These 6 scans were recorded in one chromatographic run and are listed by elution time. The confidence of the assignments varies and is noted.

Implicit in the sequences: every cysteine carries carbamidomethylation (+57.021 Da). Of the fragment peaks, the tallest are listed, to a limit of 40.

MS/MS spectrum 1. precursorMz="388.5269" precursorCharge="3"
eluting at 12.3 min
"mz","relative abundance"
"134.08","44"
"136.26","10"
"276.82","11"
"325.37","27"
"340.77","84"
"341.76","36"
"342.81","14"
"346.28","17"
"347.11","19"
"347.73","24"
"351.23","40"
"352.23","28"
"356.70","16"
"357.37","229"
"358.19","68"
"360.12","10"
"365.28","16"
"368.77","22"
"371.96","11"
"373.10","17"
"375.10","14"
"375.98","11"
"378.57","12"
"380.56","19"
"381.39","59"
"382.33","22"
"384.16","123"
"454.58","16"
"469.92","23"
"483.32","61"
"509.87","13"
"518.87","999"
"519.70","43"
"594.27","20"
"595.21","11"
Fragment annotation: no ion series assigned
Proposed sequence: no confident match

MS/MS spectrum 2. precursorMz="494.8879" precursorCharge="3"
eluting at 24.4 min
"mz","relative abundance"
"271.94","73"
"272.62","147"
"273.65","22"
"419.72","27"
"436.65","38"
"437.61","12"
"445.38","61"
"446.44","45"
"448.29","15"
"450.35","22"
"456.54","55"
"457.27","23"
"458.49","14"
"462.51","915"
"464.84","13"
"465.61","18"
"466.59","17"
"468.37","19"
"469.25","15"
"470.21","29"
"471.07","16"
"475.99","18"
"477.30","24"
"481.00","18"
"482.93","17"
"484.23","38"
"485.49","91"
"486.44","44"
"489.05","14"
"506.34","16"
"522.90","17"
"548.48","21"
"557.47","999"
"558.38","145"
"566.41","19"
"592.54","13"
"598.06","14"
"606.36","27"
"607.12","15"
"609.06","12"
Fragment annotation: no ion series assigned
Proposed sequence: unknown

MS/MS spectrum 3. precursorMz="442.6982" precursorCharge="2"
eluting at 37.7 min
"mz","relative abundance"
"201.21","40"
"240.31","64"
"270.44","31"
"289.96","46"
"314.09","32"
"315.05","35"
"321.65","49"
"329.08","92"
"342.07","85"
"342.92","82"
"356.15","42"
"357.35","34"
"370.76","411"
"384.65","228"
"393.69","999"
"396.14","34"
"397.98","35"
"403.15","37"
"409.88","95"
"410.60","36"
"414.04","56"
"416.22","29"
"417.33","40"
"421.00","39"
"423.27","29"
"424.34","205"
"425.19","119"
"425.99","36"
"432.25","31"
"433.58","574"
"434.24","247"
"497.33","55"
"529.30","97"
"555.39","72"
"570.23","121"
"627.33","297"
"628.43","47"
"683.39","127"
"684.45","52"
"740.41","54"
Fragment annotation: 393.69 = precursor-H3PO4++, 433.58 = precursor-H2O++, 370.76 = y6++, 627.33 = y5, 570.23 = y4, 529.30 = y5-H3PO4, 240.31 = b3-H2O, 497.33 = b6-H3PO4, 740.41 = y6, 628.43 = y5 isotope, 403.15 = y3
Proposed sequence: GSLGS[Phospho]LDR 0.95
Modifications: phosphorylation on S5
Precursor mass error: +2.0 ppm
Protein match: Splicing regulator ARVCF (Arvcf, P98203)
Species: Mus musculus
Order not fixed by the main ion series: G1-S2, L6-R8

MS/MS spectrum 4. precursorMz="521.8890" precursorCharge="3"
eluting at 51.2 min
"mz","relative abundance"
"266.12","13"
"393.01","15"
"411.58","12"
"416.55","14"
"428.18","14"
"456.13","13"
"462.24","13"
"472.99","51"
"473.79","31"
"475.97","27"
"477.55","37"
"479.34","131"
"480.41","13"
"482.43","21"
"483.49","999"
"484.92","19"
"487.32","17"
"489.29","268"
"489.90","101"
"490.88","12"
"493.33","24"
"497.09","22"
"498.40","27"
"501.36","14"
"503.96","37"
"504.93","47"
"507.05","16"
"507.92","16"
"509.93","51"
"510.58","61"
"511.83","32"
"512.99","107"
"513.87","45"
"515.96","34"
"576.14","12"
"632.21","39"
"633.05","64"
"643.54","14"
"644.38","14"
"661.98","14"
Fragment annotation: no ion series assigned
Proposed sequence: no confident match

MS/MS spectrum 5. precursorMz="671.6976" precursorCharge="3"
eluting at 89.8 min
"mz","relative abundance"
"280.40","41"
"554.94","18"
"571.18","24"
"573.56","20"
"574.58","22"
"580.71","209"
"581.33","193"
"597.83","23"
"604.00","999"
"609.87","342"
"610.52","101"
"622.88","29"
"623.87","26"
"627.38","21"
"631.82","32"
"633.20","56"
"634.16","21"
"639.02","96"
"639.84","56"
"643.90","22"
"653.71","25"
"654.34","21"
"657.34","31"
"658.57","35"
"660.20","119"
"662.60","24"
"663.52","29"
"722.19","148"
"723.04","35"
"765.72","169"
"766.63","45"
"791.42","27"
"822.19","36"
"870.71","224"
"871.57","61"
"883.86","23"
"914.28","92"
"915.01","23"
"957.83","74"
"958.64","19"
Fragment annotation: 609.87 = y17+++, 870.71 = y16++, 580.71 = y16+++, 765.72 = y14++, 722.19 = y13++, 914.28 = y17++, 571.18 = b6, 573.56 = y10++
Proposed sequence: VSSPLSPLSPGIKS[Phospho]PTIPR 0.55; VSSPLSPLSPGIKSPT[Phospho]IPR 0.15; VSSPLSPLS[Phospho]PGIKSPTIPR 0.10
Localization is not certain.

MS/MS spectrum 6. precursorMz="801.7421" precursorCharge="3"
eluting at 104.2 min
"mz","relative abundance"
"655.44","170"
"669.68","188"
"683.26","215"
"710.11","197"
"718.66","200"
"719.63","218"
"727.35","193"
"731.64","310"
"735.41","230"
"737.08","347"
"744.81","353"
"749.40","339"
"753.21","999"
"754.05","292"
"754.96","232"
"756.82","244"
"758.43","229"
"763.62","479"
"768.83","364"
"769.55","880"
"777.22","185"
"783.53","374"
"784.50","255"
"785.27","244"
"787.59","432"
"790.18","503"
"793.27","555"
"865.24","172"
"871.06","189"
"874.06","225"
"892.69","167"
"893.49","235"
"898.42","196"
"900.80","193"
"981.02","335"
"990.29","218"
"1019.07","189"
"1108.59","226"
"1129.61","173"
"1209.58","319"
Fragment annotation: no ion series assigned
Proposed sequence: no reliable match

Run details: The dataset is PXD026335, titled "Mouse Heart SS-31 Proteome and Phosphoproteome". Source species: Mus musculus. Recorded for this sample: material: heart; extract: phosphopeptide enrichment (Fe-IMAC); method: LTQ Orbitrap Velos, CID ion trap MS/MS. Proteolysis was carried out with trypsin. Frag. method: CID. Fragments were measured at unit resolution, so match them within 0.5 m/z.